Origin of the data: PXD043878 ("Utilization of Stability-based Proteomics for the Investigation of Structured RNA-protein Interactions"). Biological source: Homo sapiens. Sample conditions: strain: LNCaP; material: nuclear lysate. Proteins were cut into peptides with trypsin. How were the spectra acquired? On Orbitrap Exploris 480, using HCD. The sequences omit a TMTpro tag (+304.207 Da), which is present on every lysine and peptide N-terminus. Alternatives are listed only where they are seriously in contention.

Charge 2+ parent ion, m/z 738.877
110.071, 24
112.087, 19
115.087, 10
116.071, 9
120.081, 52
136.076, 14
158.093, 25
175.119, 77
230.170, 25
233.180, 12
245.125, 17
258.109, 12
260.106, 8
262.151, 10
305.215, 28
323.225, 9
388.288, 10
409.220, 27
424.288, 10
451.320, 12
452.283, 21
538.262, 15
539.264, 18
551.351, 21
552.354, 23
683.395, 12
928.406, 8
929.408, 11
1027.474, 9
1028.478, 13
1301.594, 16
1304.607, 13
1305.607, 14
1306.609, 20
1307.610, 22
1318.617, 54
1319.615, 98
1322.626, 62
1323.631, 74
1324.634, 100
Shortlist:
  FVMQEEFSR: confident, 99%
Modifications: only the fixed ones
Share of listed intensity explained: 31%
Backbone bonds with an ion: 6 of 8
Protein match: Protein disulfide-isomerase A3 (PDIA3, P30101)
Assigned peaks:
110.071, 24 none
112.087, 19 immonium R-NH3
115.087, 10 none
116.071, 9 none
120.081, 52 immonium F
136.076, 14 none
158.093, 25 y1-NH3
175.119, 77 y1
230.170, 25 none
233.180, 12 none
245.125, 17 y2-NH3
258.109, 12 none
260.106, 8 none
262.151, 10 y2
305.215, 28 tag ion
323.225, 9 none
388.288, 10 none
409.220, 27 y3
424.288, 10 a1
451.320, 12 none
452.283, 21 b1
538.262, 15 y4
539.264, 18 none
551.351, 21 b2
552.354, 23 none
683.395, 12 none
928.406, 8 none
929.408, 11 none
1027.474, 9 none
1028.478, 13 none
1301.594, 16 none
1304.607, 13 none
1305.607, 14 none
1306.609, 20 none
1307.610, 22 none
1318.617, 54 none
1319.615, 98 none
1322.626, 62 none
1323.631, 74 none
1324.634, 100 none